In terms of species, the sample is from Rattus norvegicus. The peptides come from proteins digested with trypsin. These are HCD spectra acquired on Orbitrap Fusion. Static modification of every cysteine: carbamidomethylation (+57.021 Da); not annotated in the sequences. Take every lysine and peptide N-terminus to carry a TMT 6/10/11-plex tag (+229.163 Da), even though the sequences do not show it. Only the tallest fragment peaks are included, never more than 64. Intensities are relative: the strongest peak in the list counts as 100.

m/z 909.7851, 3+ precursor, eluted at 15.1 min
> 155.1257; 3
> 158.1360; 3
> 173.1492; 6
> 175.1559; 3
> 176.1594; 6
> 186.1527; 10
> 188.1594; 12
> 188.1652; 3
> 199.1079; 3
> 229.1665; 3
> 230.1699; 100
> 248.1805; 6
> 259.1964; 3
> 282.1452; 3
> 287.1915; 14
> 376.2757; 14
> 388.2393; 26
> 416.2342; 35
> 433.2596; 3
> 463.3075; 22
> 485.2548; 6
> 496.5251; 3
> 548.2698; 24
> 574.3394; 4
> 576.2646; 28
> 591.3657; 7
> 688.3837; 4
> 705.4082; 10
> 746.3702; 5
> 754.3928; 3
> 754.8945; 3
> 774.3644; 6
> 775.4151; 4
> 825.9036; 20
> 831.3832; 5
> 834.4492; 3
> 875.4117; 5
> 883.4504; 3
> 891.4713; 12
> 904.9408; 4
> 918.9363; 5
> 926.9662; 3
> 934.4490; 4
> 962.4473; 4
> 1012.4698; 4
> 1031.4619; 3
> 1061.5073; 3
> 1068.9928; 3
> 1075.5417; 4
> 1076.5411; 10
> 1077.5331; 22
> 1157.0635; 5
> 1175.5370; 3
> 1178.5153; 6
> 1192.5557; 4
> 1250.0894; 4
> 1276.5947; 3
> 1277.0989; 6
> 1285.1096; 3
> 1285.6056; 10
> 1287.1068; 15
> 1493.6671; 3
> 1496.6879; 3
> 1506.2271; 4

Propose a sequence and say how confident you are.
GECPTTSSEKDGEGENQSK
Conf.: confident
Next best: none in contention

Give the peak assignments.
whole tag	230.1699
b2	416.2342
b3	576.2646
a2	388.2393
a3	548.2698
y2	463.3075
y8	1077.5331
b11 2+	825.9036
b1	287.1915
y1	376.2757
y6	891.4713
y16 2+	1076.5411
y4	705.4082
y3	591.3657
b5	774.3644
b9	1178.5153
a5	746.3702
b13 2+	918.9363
b6	875.4117
y3-NH3	574.3394
y10 2+	775.4151
y9	1192.5557
y4-NH3	688.3837
a7	934.4490
b7	962.4473
y12 2+	883.4504
a1	259.1964
b8-H2O	1031.4619
PT internal	199.1079
y5	834.4492
b16 2+	1068.9928
y13 2+	926.9662
y9-NH3	1175.5370

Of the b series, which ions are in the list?
b1, b2, b3, b5, b6, b7, b9, b11, b13 and b16.

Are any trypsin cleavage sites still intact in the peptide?
1; cleavage was missed after K10.

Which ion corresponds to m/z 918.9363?
The ion at m/z 918.9363 is b13 2+, corresponding to the first 13 residues (GECPTTSSEKDGE), charge 2+.